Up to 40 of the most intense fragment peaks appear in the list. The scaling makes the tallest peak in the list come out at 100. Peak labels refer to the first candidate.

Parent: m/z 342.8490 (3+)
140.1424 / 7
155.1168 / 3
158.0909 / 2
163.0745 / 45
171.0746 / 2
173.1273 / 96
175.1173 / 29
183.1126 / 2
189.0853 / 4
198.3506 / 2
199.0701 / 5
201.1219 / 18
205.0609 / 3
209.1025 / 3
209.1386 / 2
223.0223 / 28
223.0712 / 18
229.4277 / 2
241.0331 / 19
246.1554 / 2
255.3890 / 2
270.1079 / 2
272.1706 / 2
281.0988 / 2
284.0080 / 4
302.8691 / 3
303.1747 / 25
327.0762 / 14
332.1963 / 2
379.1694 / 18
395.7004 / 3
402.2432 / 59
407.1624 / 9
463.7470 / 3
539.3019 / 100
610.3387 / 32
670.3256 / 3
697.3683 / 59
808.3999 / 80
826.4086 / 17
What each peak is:
158.0909 y1-NH3
173.1273 a2
175.1173 y1
183.1126 b2-H2O
201.1219 b2
209.1025 AH internal
303.1747 y2
402.2432 y3
539.3019 y4
610.3387 y5
697.3683 y6
808.3999 y7-H2O
826.4086 y7
ID: TVESAHVQR (confidence 0.99)
Molecular formula: C42H71N15O15
Theoretical neutral mass: 1025.5254 Da
Error: -0.2 ppm
Intensity explained: 71%
Cleavages seen: 7 of 8
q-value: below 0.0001
Precursor neutral mass: 1025.525 Da
Residues whose order the peaks leave open: T1-V2

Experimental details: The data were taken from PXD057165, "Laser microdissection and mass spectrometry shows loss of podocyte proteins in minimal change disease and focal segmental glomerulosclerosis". Sampled organism(s): Homo sapiens. FFPE kidney sections on PEN slides, deparaffinized; glomeruli laser-microdissected; proteins extracted by heating at 98°C in Tris/zwittergent, reduced with TCEP, alkylated with iodoacetamide, digested with trypsin/LysC; label-free LC-MS/MS on Q Exactive. Sample details: material: kidney glomeruli (laser-microdissected, FFPE biopsy); clinical group: control (time zero kidney transplant). Digest: trypsin. Measurements were performed with Q Exactive as the instrument.